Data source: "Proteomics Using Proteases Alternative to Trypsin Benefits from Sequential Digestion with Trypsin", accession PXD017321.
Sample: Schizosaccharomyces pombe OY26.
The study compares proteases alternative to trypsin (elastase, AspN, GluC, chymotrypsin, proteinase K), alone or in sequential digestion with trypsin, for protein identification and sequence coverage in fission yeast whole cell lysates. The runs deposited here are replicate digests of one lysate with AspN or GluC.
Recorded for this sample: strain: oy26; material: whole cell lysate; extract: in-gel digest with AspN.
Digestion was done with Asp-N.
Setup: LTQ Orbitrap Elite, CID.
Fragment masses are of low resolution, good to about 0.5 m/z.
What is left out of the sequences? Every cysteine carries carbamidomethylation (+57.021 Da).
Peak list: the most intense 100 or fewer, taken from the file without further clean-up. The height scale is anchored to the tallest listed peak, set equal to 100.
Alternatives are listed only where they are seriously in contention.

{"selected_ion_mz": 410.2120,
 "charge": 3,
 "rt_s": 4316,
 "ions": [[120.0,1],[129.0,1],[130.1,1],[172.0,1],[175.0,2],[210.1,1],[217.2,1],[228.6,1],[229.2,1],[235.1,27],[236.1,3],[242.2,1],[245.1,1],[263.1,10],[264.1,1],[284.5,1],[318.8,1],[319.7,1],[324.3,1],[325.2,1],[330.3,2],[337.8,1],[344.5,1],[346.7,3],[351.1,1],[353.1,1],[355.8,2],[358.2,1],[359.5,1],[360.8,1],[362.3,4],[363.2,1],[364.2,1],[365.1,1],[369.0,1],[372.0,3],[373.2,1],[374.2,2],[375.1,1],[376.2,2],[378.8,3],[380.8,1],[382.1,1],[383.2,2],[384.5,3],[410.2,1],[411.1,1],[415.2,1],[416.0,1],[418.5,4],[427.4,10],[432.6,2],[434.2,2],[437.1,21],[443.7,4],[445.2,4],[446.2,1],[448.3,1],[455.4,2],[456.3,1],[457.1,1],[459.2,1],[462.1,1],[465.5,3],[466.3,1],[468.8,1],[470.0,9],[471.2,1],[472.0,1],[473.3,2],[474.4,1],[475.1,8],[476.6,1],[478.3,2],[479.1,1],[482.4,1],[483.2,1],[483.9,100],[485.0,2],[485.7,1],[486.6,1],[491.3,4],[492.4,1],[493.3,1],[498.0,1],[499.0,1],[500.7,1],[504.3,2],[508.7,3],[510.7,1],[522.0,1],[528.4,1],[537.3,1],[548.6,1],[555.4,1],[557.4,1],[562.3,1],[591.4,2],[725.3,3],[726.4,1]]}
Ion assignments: 362.3 y3, 491.3 y4, 725.3 y6, 427.4 y7++, 483.9 y8++, 263.1 b2, 376.2 b3, 235.1 a2, 363.2 y3 isotope, 492.4 y4 isotope, 726.4 y6 isotope
Best hit: DFLKSFETNK, 99%
Mods: none
Chemical formula: C56H85N13O18
Precursor mass error: +0.5 ppm
Matched intensity: 52%
Cleavages seen: 5 of 9
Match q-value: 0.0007